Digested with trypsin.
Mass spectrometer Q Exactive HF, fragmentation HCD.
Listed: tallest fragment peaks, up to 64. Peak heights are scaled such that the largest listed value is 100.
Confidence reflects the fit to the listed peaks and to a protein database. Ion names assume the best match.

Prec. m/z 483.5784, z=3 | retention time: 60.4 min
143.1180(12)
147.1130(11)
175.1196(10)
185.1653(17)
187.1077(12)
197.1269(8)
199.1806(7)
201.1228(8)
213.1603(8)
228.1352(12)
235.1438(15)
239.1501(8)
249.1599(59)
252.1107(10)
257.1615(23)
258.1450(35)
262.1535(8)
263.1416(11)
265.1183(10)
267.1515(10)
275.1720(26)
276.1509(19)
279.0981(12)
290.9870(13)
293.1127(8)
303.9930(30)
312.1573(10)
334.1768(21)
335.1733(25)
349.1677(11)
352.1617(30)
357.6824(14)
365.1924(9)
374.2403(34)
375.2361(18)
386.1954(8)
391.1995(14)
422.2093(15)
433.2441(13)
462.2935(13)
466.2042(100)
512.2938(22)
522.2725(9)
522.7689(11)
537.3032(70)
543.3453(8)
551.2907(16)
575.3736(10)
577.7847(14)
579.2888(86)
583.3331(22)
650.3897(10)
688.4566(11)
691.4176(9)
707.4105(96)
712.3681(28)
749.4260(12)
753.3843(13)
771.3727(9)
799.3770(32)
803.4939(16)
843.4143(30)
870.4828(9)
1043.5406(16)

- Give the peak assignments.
  175.1196: y1 +R, 262.1535: y2 +S, 375.2361: y3 +L, 512.2938: y4 +H, 583.3331: y5 +A, 712.3681: y6 +E, 843.4143: y7 +M, 422.2093: y7^2+, 1043.5406: y9 +SL, 522.2725: y9^2+, 577.7847: y10-H2O^2+, 249.1599: a2

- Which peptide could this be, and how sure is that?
  * LYESLMEAHLSR: high

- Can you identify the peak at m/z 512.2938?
  What appears at m/z 512.2938 is y4, namely the last 4 residues (HLSR), charge 1+.